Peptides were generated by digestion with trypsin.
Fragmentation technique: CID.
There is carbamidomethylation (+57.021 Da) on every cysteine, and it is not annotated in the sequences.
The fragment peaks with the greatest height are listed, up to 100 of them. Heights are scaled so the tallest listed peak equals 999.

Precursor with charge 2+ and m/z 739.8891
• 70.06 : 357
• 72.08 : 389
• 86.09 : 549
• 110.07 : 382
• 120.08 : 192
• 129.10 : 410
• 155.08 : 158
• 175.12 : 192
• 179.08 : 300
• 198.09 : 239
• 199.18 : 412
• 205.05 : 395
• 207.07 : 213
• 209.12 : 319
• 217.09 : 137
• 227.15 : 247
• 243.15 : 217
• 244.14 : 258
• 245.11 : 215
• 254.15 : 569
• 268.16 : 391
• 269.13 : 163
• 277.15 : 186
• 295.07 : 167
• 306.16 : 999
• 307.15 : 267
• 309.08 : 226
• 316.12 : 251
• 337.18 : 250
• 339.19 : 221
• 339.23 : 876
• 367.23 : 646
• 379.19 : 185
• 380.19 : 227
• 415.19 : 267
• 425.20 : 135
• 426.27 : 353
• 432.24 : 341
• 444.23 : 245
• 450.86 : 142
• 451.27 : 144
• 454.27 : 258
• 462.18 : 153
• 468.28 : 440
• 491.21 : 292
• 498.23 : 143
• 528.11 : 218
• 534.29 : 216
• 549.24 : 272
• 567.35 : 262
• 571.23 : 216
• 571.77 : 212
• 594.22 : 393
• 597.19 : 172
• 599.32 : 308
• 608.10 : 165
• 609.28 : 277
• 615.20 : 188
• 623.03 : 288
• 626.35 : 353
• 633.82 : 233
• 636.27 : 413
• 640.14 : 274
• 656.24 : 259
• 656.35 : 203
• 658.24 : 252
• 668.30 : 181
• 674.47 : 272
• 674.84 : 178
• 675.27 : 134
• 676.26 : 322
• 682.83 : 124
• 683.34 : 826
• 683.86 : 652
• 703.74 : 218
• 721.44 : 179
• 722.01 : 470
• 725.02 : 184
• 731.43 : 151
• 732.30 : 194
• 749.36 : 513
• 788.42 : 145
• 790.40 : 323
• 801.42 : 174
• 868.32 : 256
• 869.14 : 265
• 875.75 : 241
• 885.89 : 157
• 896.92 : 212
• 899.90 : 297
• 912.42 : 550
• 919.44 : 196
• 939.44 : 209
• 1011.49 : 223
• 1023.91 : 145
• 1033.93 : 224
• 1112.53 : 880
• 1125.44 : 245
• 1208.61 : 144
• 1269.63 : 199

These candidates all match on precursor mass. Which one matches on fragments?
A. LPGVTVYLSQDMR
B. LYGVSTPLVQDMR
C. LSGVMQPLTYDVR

Choice A, LPGVTVYLSQDMR. b and y ions that find a matching peak: 12 for A, 4 for B and 2 for C.

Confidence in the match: high
Peak labels: 70.06 immonium P, 72.08 immonium V, 86.09 immonium L/I, 175.12 y1, 268.16 b3, 306.16 y2, 339.23 a4, 367.23 b4, 454.27 int. PGVTV, 468.28 b5, 549.24 y4, 567.35 b6, 636.27 y5, 674.84 y12-17^2, 683.34 y12^2, 749.36 y6, 912.42 y7, 1011.49 y8, 1112.53 y9